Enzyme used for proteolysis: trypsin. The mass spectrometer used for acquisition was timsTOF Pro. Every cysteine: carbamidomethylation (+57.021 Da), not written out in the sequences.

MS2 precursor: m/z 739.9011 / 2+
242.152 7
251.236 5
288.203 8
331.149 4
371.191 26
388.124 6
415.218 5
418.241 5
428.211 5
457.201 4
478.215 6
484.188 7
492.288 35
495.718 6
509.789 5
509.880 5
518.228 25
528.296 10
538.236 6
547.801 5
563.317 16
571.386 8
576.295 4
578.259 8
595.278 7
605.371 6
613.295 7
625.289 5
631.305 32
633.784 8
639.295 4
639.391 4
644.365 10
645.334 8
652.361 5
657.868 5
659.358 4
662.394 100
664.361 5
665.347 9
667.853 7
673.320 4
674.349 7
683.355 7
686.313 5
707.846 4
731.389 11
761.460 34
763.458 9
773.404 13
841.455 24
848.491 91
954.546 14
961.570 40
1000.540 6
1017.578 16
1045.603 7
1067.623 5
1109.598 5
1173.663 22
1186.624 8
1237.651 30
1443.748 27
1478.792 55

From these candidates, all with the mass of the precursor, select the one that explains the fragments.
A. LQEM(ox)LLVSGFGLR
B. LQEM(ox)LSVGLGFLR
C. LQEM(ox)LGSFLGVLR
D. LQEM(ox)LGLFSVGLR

B, peptide LQEM(ox)LSVGLGFLR. The number of matched b and y ions is 10 for A, 13 for B, 9 for C and 9 for D.

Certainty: confident
Interpreted peaks:
m/z 242.152: b2
m/z 288.203: y2
m/z 371.191: b3
m/z 418.241: y3-NH3
m/z 492.288: y4
m/z 518.228: b4
m/z 605.371: y5
m/z 613.295: b5-H2O
m/z 631.305: b5
m/z 662.394: y6
m/z 674.349: y12-H2O 2+
m/z 683.355: y12 2+
m/z 731.389: prec-NH3 2+
m/z 761.460: y7
m/z 848.491: y8
m/z 961.570: y9
m/z 1237.651: y11
m/z 1478.792: prec